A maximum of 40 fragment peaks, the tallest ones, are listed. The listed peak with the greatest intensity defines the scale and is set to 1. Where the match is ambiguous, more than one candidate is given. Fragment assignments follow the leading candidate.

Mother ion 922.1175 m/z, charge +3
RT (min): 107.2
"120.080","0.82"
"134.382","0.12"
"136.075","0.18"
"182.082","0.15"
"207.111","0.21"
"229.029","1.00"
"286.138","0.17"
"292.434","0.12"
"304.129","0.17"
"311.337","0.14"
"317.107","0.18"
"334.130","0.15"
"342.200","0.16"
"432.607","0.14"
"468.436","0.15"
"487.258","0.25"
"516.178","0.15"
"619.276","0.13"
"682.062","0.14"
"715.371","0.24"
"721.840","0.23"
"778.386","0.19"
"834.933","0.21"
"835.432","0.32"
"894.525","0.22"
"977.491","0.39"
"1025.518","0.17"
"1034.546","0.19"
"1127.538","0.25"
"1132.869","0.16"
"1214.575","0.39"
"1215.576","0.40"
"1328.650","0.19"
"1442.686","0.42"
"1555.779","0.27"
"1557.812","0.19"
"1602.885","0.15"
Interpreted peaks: 487.258 (y4) | 715.371 (y6) | 1127.538 (y10) | 1214.575 (y11) | 1442.686 (y13) | 721.840 (y13 2+) | 1555.779 (y14) | 778.386 (y14 2+) | 834.933 (y15 2+) | 977.491 (y18 2+) | 1025.518 (y19-NH3 2+) | 304.129 (b3-H2O) | 207.111 (a2) | 286.138 (int. GEV) | 317.107 (int. SND) | 342.200 (int. EVL) | 120.080 (imm(F)) | 835.432 (y15 2+ M+1) | 1215.576 (y11 M+1)
Top hit: FSSNDFLGEVLIDLSSTSHLDNTPR, probability 90%
Theoretical neutral mass: 2763.3352 Da
Precursor error: -1.6 ppm
Explained intensity: 60%
Bonds covered: 8 of 24
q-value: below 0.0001
Protein match: Protein piccolo (PCLO, Q9Y6V0)

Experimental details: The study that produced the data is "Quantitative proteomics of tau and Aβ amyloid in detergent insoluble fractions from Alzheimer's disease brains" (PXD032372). The sample is from Homo sapiens. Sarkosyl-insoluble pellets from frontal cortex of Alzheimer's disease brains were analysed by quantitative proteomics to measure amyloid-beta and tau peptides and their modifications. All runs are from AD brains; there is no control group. Sample conditions: material: frontal cortex; clinical group: Alzheimer's disease. The proteins were cleaved with trypsin. MS2 spectra: HCD, acquired on Orbitrap Eclipse.